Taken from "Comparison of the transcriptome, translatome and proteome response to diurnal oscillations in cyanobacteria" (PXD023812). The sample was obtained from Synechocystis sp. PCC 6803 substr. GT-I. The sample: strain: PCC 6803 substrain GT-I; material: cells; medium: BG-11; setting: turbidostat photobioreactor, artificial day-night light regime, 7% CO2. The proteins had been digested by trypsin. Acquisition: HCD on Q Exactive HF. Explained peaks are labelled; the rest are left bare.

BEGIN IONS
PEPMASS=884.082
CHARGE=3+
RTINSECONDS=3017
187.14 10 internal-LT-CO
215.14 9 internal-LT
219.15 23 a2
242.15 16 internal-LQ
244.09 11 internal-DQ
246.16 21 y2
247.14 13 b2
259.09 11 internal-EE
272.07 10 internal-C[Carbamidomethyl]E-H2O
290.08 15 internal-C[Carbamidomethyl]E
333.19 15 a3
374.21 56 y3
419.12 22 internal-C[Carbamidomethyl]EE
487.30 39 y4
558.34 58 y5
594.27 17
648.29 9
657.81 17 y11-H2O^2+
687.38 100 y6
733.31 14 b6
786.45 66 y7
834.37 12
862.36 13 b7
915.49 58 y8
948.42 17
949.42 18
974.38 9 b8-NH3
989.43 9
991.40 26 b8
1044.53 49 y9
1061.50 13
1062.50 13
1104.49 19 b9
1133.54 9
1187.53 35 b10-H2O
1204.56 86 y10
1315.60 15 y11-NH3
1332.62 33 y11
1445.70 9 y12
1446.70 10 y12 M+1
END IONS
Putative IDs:
- FVNDQEEELTLQC[Carbamidomethyl]EEVEAIQAR, 99%
Mods: carbamidomethylation on C13
Monoisotopic mass: 2649.2228 Da
Bonds covered: 16 of 21
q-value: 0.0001